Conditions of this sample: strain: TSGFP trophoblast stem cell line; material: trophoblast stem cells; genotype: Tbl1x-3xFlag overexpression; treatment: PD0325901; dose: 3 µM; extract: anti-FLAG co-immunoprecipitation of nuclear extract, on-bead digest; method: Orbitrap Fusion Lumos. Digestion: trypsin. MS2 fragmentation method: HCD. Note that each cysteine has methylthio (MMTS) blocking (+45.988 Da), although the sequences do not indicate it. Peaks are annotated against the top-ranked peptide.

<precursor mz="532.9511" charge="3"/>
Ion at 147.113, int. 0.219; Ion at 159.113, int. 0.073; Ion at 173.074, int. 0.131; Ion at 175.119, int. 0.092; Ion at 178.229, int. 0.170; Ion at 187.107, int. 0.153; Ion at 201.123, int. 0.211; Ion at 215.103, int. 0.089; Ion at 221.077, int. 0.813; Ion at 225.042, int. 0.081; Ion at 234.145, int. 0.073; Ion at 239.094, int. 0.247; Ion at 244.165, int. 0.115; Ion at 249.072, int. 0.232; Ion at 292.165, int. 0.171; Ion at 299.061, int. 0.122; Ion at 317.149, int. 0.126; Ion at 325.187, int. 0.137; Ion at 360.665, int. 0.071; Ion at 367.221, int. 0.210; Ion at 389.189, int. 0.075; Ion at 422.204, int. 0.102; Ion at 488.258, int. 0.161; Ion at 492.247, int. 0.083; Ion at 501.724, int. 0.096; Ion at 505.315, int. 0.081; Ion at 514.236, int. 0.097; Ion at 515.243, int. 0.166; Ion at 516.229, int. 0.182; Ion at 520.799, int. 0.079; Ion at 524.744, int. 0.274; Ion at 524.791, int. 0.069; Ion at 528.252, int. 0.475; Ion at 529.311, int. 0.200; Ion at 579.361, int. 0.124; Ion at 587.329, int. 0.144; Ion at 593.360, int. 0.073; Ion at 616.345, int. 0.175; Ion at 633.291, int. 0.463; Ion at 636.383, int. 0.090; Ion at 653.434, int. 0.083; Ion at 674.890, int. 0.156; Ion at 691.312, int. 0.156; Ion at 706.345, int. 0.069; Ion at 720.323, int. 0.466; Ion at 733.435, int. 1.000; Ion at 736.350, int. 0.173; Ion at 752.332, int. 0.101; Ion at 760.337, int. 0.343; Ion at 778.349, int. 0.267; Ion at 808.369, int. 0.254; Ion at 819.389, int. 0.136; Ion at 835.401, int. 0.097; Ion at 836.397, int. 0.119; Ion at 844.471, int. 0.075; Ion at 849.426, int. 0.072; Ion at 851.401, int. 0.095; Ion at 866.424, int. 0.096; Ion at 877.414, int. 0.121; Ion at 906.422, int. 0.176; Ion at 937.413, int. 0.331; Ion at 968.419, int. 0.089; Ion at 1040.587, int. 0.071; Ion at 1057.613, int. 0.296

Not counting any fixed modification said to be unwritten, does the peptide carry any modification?
No, none to report.

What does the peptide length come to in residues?
Length: 14 residues.

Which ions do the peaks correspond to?
147.11 (y1 +K), 579.36 (y5), 636.38 (y6 +G), 733.44 (y7 +P), 367.22 (y7^2), 1057.61 (y10 +PVQ), 529.31 (y10^2), 593.36 (y11^2 +K), 674.89 (y12^2 +Y), 249.07 (b2 +CV), 736.35 (b6), 844.47 (y8-NH3), 1040.59 (y10-NH3), 520.80 (y10-NH3^2), 221.08 (a2), 325.19 (internal PVQ), 488.26 (internal PGPHV), 587.33 (internal PGPHVV)

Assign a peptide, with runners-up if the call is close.
CVYKPVQPGPHVVK
Confidence in the match: 99%
Another precursor seems to contribute: RQNEYSVSPEEMK/3 at m/z 532.92, with 528.25 (b4), 633.29 (y5), 691.31 (b5), 720.32 (y6), 778.35 (b6), 819.39 (y7), 877.41 (b7), 906.42 (y8)